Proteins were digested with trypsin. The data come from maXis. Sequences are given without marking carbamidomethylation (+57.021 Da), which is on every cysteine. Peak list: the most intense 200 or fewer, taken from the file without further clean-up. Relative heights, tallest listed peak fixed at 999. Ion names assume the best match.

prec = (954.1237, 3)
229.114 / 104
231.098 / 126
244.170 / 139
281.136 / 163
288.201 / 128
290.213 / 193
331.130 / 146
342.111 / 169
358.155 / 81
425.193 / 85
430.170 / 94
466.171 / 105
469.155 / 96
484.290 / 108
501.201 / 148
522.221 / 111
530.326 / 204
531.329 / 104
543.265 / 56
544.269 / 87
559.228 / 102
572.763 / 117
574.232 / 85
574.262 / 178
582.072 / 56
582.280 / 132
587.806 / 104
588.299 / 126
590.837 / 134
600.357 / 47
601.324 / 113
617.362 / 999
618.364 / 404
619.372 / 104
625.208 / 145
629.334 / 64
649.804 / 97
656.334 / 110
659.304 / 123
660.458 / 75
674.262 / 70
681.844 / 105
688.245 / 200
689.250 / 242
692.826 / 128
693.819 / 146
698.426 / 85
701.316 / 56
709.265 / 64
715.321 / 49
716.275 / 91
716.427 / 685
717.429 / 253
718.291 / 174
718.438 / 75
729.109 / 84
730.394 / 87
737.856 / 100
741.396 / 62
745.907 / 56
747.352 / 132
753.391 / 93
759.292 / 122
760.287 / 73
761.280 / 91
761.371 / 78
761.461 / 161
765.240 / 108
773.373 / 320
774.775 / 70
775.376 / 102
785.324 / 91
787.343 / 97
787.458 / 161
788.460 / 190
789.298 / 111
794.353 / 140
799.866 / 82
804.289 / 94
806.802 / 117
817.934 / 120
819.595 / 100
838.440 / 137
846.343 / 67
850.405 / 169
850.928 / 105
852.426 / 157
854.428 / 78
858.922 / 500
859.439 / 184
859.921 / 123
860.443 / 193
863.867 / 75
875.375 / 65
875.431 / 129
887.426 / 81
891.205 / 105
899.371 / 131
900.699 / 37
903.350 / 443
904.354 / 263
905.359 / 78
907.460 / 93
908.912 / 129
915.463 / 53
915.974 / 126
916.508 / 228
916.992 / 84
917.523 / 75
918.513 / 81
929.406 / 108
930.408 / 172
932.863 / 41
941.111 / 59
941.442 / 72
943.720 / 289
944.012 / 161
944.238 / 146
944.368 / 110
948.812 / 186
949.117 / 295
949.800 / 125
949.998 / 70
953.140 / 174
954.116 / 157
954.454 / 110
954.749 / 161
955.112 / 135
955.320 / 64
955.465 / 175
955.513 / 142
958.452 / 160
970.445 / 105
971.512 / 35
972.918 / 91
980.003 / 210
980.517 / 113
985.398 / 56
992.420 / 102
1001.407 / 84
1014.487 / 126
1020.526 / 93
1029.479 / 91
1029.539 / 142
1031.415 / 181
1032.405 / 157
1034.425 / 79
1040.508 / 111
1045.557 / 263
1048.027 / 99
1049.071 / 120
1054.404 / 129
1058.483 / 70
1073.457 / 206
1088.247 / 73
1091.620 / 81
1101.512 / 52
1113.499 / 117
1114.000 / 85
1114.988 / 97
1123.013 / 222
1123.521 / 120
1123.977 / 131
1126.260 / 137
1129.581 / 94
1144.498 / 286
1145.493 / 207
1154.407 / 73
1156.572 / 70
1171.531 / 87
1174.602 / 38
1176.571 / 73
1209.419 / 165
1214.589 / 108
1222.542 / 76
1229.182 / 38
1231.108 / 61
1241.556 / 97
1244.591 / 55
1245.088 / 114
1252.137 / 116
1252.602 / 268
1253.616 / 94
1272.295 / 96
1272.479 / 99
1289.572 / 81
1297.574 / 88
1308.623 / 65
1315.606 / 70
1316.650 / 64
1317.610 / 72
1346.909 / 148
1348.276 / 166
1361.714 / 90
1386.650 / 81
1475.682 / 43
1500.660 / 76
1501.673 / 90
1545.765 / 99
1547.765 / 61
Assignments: 288.201 y2 +LR | 530.326 y4 +EL | 617.362 y5 +S | 716.427 y6 +V | 787.458 y7 +A | 916.508 y8 +E | 1045.557 y9 +E | 1174.602 y10 +E | 587.806 y10^2 | 737.856 y12^2 +NW | 1545.765 y13 +A | 773.373 y13^2 | 858.922 y14^2 +K(+43.01) | 915.463 y15^2 +I | 229.114 b2 +DL | 358.155 b3 +E | 689.250 b6 +SDE | 804.289 b7 +D | 903.350 b8 +V | 1031.415 b9 +Q | 1144.498 b10 +I | 1315.606 b11 +K(+43.01) | 1386.650 b12 +A | 693.819 b12^2 | 1500.660 b13 +N | 972.918 b16^2 +WEE | 698.426 y6-H2O | 1156.572 y10-H2O | 850.405 y14-NH3^2 | 1020.526 y17-NH3^2 | 1297.574 b11-H2O | 1113.499 b19-H2O^2 | 954.116 p^3 | 430.170 int(NWE) | 543.265 int(K(+43.01)ANW) | 531.329 y4+i | 618.364 y5+i | 619.372 y5+2i | 717.429 y6+i | 718.438 y6+2i | 904.354 b8+i | 905.359 b8+2i | 954.454 p^3+i | 1114.000 b19-H2O^2+i | 1145.493 b10+i | 1501.673 b13+i
Rank 1: DLESDEDVQIK(+43.01)ANWEEEAVSELLR, 90%
Modified residues: carbamylation on K11; Molecular formula: C121H190N32O48; Calculated mass: 2859.3410 Da; Explained intensity: 33%; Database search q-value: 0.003; Order taken from the database: D1-L2, S4-E6, E21-L22, L23-R24